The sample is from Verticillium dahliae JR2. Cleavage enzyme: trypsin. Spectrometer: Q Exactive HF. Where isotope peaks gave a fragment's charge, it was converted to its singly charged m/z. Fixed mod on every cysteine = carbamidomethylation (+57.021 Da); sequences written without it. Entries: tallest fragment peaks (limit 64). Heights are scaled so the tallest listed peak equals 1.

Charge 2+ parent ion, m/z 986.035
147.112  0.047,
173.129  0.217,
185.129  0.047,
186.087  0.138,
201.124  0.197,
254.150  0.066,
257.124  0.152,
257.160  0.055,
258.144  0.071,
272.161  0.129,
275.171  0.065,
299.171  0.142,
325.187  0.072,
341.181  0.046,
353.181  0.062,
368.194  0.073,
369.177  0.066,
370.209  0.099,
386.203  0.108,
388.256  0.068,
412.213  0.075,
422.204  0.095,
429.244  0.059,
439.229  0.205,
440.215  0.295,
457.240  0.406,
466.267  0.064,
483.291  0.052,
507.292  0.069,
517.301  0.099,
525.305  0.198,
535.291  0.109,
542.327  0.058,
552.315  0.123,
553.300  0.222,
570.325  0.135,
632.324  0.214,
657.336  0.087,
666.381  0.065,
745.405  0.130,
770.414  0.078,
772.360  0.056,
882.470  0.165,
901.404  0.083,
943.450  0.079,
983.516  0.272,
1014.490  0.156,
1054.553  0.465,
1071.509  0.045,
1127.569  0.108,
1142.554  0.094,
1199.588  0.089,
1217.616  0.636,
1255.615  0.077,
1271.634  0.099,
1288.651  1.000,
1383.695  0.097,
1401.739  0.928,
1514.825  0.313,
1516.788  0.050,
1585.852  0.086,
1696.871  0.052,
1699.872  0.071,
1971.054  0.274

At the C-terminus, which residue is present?
Lysine, K.

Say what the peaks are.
[(147.112, "y1"), (173.129, "a2"), (185.129, "internal LA"), (186.087, "internal AN"), (201.124, "b2"), (254.150, "b3-H2O"), (257.124, "internal ANA"), (257.160, "y2-H2O"), (258.144, "y2-NH3"), (272.161, "b3"), (275.171, "y2"), (299.171, "internal LAN"), (368.194, "b4-H2O"), (369.177, "b4-NH3"), (370.209, "internal LANA"), (386.203, "b4"), (388.256, "y3"), (429.244, "a5"), (439.229, "b5-H2O"), (440.215, "b5-NH3"), (457.240, "b5"), (517.301, "y4"), (542.327, "a6"), (552.315, "b6-H2O"), (553.300, "b6-NH3"), (570.325, "b6"), (632.324, "y5"), (666.381, "b7-NH3"), (745.405, "y6"), (882.470, "y7"), (983.516, "y8"), (1054.553, "y9"), (1217.616, "y10"), (1271.634, "y11-NH3"), (1288.651, "y11"), (1401.739, "y12"), (1514.825, "y13"), (1585.852, "y14"), (1971.054, "prec")]

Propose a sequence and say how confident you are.
SLANALLAYATHIDELQK
Probability correct: 99%

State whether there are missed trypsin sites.
None were missed.

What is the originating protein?
nitric oxide dioxygenase (BJF96_g9975, A0A2J8EPV9), residues 91 to 108; it is shared, with other genes numbering 1.